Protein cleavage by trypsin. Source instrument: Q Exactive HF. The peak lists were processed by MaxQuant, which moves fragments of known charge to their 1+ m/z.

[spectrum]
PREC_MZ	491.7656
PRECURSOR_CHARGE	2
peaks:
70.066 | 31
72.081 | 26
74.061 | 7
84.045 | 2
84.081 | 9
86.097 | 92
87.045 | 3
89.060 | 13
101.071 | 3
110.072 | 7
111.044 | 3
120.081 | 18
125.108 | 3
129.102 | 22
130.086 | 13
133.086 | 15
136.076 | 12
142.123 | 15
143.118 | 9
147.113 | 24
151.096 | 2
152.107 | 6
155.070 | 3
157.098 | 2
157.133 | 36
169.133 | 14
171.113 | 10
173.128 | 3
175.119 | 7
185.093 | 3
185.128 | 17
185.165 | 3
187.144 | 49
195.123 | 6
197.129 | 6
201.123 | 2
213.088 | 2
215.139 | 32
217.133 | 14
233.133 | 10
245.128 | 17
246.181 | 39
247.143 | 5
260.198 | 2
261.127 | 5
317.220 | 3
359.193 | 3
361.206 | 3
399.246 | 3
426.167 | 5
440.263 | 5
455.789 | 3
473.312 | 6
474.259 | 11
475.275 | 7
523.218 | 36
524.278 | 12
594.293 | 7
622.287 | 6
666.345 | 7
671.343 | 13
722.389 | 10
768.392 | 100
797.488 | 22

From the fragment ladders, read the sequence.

Given a precursor m/z of 491.7656 and a charge of 2+, the neutral mass equals 981.517 Da.

Stepping through the y ions from the C-terminus, beginning from water plus a proton (19.018):
y1 147.113: +128.095 = K
y2 246.181: +99.068 = V
y3 361.206: +115.025 = D
y4 524.278: +163.072 = Y
y5 671.343: +147.065 = F
y6 768.392: +97.049 = P
Gap from the last y ion to MH+: 214.13 = a gap, perhaps L/I + T

Combined: [gap 214.13]PFYDVK. These steps give only the mass of each gap.

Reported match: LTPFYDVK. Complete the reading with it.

Gap 214.13 -> LT (214.132)
Whole peptide: calculated 981.517 Da, measured 981.517.

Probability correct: 99%
Annotation: 70.066 (imm(P)), 72.081 (imm(V)), 74.061 (imm(T)), 84.081 (imm(K-NH3)), 86.097 (imm(L/I)), 120.081 (imm(F)), 129.102 (y1-H2O+), 130.086 (y1-NH3+), 136.076 (imm(Y)), 147.113 (y1+), 187.144 (a2+), 197.129 (b2-H2O+), 215.139 (b2+), 217.133 (int(PF-CO)), 245.128 (int(PF)), 246.181 (y2+), 361.206 (y3+), 426.167 (int(FYD)), 523.218 (int(PFYD)), 524.278 (y4+), 622.287 (int(PFYDV)), 671.343 (y5+), 768.392 (y6+)